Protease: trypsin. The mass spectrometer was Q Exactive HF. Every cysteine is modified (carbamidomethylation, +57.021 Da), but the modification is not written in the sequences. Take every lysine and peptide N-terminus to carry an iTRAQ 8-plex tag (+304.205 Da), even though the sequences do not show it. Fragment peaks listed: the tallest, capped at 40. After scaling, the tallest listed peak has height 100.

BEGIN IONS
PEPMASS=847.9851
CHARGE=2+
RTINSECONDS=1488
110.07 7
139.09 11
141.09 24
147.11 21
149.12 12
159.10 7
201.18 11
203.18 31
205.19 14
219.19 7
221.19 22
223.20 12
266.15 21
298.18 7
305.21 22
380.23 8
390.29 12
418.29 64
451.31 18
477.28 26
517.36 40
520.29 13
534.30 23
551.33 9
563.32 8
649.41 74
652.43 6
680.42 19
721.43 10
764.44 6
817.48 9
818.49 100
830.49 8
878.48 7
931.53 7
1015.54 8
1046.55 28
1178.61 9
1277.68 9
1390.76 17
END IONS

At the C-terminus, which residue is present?
Lysine [K].

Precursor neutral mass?
That works out to 1693.956 Da: (m/z − 1.00728) × 2.

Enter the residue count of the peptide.
9 residues long.

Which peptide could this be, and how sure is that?
IVYHNDPTK 99%

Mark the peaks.
imm(H)	110.07
a1	390.29
b1	418.29
y1	451.31
b2	517.36
y3	649.41
a3	652.43
b3	680.42
y4	764.44
b4	817.48
y5	878.48
b5	931.53
y6	1015.54
b6	1046.55
y7	1178.61
y8	1277.68

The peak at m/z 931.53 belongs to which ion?
The peak at m/z 931.53 is b5: the first 5 residues (IVYHN), charge 1+.